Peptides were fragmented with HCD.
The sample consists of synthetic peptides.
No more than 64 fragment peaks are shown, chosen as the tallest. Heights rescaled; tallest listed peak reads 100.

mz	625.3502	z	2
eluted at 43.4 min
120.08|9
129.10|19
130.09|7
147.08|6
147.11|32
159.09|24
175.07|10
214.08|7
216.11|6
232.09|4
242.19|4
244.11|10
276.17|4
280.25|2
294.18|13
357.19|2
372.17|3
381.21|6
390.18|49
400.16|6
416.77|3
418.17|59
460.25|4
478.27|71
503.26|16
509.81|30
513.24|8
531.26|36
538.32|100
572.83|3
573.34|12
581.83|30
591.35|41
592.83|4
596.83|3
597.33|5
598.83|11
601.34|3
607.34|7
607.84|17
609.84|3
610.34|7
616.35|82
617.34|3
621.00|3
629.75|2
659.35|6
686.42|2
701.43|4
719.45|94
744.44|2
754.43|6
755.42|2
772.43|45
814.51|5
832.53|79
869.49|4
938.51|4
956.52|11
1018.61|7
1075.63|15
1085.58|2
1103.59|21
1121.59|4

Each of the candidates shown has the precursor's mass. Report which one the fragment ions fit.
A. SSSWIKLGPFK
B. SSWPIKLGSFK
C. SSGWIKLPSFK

Chosen: C (SSGWIKLPSFK). Matched b and y ion counts: 8 for A, 10 for B and 22 for C.

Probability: 0.99
Fragment ions:
ion	m/z
imm(F)	120.08
y1-H2O	129.10
y1-NH3	130.09
a2	147.08
y1	147.11
imm(W)	159.09
b2	175.07
b3-H2O	214.08
int GW-CO	216.11
b3	232.09
int IK	242.19
int GW	244.11
y2-H2O	276.17
y2	294.18
int GWI	357.19
y3	381.21
a4	390.18
b4-H2O	400.16
y7++	416.77
b4	418.17
y4-H2O	460.25
y4	478.27
a5	503.26
y8++	509.81
b5-H2O	513.24
b5	531.26
y9++	538.32
y10-H2O++	572.83
y5-H2O	573.34
y10++	581.83
y5	591.35
precursor-H2O++	616.35
b6	659.35
y6-H2O	701.43
y6	719.45
a7	744.44
b7-H2O	754.43
b7	772.43
y7-H2O	814.51
y7	832.53
b8	869.49
b9-H2O	938.51
b9	956.52
y8	1018.61
y9	1075.63
b10-H2O	1085.58
b10	1103.59